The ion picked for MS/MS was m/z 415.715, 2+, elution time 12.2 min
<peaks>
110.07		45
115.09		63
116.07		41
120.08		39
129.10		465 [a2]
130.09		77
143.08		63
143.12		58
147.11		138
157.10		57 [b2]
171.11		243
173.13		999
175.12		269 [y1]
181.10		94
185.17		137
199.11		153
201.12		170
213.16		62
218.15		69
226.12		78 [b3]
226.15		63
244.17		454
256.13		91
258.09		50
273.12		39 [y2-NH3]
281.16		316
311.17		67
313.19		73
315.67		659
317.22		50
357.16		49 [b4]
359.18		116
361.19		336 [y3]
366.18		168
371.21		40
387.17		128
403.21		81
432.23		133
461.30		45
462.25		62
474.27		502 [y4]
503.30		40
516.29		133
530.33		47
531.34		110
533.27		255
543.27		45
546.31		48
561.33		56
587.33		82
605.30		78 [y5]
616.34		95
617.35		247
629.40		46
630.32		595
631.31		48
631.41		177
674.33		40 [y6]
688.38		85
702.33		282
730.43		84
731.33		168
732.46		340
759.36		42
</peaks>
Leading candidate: GVS(-18.01)MIADR
Est. probability: 0.90
Modifications: dehydration on S3
Molecular formula: C34H59N11O11S
Share of listed intensity explained: 19%
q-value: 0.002
Source protein: Elongation factor G (fusA, A0A8S0W1Y7)
Position in protein: 147-154
Precursor neutral mass: 829.415 Da

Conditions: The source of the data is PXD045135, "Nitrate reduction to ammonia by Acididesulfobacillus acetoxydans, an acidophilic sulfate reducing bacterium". The biological source of the sample is Acididesulfobacillus acetoxydans. Experimental condition: strain: DSM 29876; material: cells; medium: anoxic basal medium with glycerol and yeast extract; time: mid-exponential phase; treatment: nitrate as electron acceptor (20 mM nitrate). Cleavage enzyme: trypsin. Note that the data were acquired on Orbitrap Exploris 480 with HCD fragmentation.